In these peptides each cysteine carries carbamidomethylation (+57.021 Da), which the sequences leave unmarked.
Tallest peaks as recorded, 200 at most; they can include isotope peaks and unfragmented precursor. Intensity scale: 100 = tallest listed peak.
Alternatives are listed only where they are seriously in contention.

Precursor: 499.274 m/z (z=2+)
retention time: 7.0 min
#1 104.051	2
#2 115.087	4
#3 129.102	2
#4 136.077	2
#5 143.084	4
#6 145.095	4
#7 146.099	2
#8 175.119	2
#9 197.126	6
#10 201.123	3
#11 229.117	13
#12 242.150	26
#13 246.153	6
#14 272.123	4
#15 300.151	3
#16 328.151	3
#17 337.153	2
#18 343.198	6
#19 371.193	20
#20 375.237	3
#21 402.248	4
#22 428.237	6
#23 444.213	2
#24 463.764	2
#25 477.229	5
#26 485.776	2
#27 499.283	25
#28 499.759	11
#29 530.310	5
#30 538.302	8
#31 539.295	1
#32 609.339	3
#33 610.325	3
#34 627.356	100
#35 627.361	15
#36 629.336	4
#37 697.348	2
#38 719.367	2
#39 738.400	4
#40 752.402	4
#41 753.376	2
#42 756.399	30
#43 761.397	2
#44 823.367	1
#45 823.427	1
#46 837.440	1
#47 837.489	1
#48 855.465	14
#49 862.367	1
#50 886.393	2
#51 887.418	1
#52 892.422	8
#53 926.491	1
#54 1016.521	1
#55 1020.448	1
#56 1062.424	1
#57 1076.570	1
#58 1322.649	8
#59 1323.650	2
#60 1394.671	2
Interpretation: AAVEPQGVAR
ID confidence: secure, 99%
Mods: none
Elemental formula: C42H72N14O14
Monoisotopic mass: 996.5352 Da
Intensity explained: 64%
Fragment assignments:
- y1, 175.119
- y2, 246.153
- y4, 402.248
- y5, 530.310
- y6, 627.356
- y7, 756.399
- y8, 855.465
- y8^2+, 428.237
- y9, 926.491
- y9^2+, 463.764
- b2, 143.084
- b3, 242.150
- b4, 371.193
- b8, 752.402
- b9, 823.427
- y6-NH3, 610.325
- y7-H2O, 738.400
- a2, 115.087
- a4, 343.198
- internal VE-CO, 201.123
- internal VE, 229.117
Likely co-fragmented peptide: TADRVNNDAYVTR, 3+, precursor 498.91. Ions: y3 375.237, y4 538.302, y5 609.339, y11 1322.649

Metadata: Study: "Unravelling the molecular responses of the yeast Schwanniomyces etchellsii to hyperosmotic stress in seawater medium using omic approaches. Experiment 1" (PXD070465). Conditions of this sample: organism: Schwanniomyces etchellsii; strain: CECT 11406; material: yeast cells. Digested with trypsin. MS used: TripleTOF 6600+.